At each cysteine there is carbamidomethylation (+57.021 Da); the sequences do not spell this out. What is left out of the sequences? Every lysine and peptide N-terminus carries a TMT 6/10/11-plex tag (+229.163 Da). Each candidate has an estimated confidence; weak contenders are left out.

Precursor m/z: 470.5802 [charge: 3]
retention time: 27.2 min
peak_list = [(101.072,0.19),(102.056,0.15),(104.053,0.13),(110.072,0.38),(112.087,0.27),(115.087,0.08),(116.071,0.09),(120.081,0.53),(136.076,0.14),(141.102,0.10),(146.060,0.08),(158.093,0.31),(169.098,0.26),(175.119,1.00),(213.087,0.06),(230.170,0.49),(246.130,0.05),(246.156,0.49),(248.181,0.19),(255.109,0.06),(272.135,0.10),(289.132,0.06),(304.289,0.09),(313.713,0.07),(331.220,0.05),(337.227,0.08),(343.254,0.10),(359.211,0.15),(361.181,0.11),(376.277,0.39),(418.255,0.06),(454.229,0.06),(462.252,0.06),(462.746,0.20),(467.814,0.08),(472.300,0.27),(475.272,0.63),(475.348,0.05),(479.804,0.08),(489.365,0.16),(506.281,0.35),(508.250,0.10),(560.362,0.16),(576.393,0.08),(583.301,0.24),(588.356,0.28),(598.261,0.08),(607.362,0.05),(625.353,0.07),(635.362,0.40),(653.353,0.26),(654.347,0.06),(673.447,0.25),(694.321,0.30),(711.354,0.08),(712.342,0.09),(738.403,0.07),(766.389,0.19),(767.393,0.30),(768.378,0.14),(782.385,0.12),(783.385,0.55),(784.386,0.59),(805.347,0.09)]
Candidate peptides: {"TSGLQGEFDAR": "firm"}
Monoisotopic mass: 1408.7149 Da | Mass error: +2.7 ppm | Explained intensity: 41%
Explained peaks: Imm-Q 101.072 | Imm-E 102.056 | Imm-R-NH3 112.087 | Imm-F 120.081 | y(1)-NH3 158.093 | y(1) 175.119 | whole tag 230.170 | y(2) 246.156 | b(1) 331.220 | y(3) 361.181 | b(2) 418.255 | b(3) 475.272 | y(4) 508.250 | a(4) 560.362 | b(4) 588.356 | y(6) 694.321 | y(7)-NH3 805.347

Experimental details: The sample was obtained from Rattus norvegicus. Sample details: material: adenohypophysis; multiplexed conditions: negative control and GnRH (gonadorelin) treated. Proteolysis: trypsin. Instrument: Q Exactive HF (fragmentation by HCD).